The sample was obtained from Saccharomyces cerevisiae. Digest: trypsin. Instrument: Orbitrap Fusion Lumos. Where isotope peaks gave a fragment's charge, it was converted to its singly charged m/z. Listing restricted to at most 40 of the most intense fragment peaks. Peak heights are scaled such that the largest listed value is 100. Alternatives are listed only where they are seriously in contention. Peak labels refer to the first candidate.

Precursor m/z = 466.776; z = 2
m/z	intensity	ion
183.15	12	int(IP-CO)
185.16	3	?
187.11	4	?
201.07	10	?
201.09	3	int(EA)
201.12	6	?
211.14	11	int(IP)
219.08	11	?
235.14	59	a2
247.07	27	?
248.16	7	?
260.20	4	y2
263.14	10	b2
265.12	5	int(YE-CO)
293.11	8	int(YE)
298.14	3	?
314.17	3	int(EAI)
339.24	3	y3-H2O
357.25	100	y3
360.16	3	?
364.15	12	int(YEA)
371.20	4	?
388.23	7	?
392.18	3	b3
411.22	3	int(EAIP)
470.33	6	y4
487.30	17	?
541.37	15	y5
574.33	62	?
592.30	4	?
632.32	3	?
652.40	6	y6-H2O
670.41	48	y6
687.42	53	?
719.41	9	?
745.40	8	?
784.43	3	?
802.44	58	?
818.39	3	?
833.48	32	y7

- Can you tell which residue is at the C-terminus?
  Residue: lysine (K).

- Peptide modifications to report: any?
  No, none to report.

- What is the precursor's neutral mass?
  Applying (m/z − 1.00728) × 2 yields 931.537 Da.

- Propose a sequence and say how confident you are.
  VYEAIPIK, 0.99

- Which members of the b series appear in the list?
  b2 and b3.

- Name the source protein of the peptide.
  Periodic tryptophan protein 2 (PWP2, P25635), residues 754 to 761.